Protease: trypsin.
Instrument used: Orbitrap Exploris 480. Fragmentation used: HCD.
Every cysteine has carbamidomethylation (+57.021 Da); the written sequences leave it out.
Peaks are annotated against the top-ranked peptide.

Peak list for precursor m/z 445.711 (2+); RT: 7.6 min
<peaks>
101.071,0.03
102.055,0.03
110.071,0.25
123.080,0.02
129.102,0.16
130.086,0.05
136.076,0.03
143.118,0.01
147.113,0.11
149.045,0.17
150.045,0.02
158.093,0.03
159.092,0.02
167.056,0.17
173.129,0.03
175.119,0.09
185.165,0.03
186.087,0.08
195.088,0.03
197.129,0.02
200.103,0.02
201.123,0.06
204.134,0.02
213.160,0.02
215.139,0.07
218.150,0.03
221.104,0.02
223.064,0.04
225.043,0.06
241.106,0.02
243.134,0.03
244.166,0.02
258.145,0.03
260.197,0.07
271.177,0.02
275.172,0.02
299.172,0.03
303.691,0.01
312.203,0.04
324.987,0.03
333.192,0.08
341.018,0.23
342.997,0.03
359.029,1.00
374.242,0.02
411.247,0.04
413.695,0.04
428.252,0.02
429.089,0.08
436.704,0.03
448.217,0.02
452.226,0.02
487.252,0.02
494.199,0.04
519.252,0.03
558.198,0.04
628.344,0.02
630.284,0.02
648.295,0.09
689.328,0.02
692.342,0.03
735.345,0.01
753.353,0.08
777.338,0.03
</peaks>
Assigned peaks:
y1	175.119
y3	333.192
y4	448.217
y5	519.252
y6	648.295
y7	777.338
b2	243.134
y1-NH3	158.093
y6-H2O	630.284
a2	215.139
immonium E	102.055
Peptide matches:
1. LEEADTGR - highly likely
Formula: C35H59N11O16
Calculated monoisotopic mass: 889.4141 Da
Backbone bonds with an ion: 6 of 7
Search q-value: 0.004
From protein: ABC transporter ATP-binding protein (C0Q91_11440, D6B2M2)
Protein's organism: Streptomyces albidoflavus
Neutral mass: 889.407 Da
Residues the ladder does not order: T6-G7